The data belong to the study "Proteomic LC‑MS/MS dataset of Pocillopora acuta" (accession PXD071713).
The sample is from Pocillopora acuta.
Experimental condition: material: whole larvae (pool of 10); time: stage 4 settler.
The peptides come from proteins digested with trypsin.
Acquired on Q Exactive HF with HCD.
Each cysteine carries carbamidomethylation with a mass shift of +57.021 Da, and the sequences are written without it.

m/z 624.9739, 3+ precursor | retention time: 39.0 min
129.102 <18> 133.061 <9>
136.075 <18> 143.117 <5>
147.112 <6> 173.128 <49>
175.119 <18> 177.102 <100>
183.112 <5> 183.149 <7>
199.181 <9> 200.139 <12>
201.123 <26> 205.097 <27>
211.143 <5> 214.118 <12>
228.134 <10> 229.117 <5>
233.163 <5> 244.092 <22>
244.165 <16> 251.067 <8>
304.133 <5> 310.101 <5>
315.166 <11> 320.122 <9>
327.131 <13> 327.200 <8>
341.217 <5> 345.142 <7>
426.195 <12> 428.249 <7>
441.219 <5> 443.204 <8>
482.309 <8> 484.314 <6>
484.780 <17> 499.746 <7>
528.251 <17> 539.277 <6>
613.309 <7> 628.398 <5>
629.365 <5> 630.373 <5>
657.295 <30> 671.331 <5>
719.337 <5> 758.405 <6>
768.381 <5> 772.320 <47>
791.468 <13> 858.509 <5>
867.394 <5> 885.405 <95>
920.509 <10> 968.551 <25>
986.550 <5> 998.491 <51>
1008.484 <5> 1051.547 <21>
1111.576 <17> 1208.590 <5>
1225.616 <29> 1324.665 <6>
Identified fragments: 173.128: int TV-CO, 175.119: y1, 177.102: a2, 183.112: int TV-H2O, 200.139: int NL-CO, 201.123: int TV, 205.097: b2, 214.118: int VN, 228.134: int NL, 229.117: int LD, 244.092: int DQ, 315.166: int TVN, 320.122: b3, 327.131: int DQT-H2O, 327.200: int VNL, 341.217: int NLI, 345.142: int DQT, 428.249: int TVNL, 441.219: y3, 443.204: y7++, 499.746: y8++, 528.251: y4, 613.309: y10++, 657.295: y5, 768.381: y13-H2O++, 772.320: y6, 867.394: y7-H2O, 885.405: y7, 998.491: y8, 1111.576: y9, 1208.590: y10-NH3, 1225.616: y10, 1324.665: y11
Possible peptides:
* GFDQTVNLILDESHER [0.99]
Mods: none | Molecular formula: C80H125N23O29 | Theoretical neutral mass: 1871.9014 Da | Error: -0.8 ppm | Matched intensity: 71% | Bonds covered: 12 of 15 | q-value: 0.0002 | Protein match: U6 snRNA-associated Sm-like protein LSm8 (LSM8, A0A3M6UVH5) | Location: 29-44 | Precursor neutral mass: 1871.900 Da | Order not fixed by the main ion series: G1-F2, Q4-T5, H14-E15